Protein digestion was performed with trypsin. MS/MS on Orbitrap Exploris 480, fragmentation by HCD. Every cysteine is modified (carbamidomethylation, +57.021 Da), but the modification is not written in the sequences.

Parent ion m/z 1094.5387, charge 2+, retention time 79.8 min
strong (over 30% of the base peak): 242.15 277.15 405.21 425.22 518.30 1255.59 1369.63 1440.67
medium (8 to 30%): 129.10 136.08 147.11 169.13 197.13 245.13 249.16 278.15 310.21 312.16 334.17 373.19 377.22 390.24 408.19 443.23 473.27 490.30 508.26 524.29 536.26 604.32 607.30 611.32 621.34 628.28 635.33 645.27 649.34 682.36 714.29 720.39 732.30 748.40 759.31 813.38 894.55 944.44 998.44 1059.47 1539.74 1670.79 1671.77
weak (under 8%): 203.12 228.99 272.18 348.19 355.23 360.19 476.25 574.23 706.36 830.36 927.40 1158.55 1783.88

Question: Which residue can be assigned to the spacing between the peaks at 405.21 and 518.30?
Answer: The match is leucine or isoleucine (L/I): gap 113.09, residue mass 113.08.

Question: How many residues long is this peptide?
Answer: Length: 20 residues.

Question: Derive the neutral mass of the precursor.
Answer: Using (m/z − 1.00728) × 2, the mass is 2187.063 Da.

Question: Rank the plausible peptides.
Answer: GAIYLMVANPVDMMASVFMK - high

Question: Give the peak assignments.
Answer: 1255.59 is y11; 242.15 is b3; 405.21 is b4; 1440.67 is y13; 1369.63 is y12; 518.30 is b5; 425.22 is y3; 277.15 is IY internal; 136.08 is imm(Y); 611.32 is y5; 682.36 is y6; 1539.74 is y14; 649.34 is b6; 944.44 is y8; 490.30 is a5; 377.22 is a4; 1059.47 is y9; 1670.79 is y15; 278.15 is y2; 249.16 is IY-CO internal; 312.16 is PVD internal; 334.17 is SVF internal; 621.34 is a6; 197.13 is PV internal; 147.11 is y1; 645.27 is PVDMMA internal; 524.29 is y4; 408.19 is y3-NH3; 748.40 is b7; 169.13 is PV-CO internal; 245.13 is LM internal; 390.24 is IYL internal; 129.10 is y1-H2O; 574.23 is PVDMM internal; 348.19 is AIY internal

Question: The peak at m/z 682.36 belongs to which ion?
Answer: The peak at m/z 682.36 belongs to y6, i.e. the last 6 residues (ASVFMK), charge 1+.

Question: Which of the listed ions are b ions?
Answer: b3, b4, b5, b6 and b7.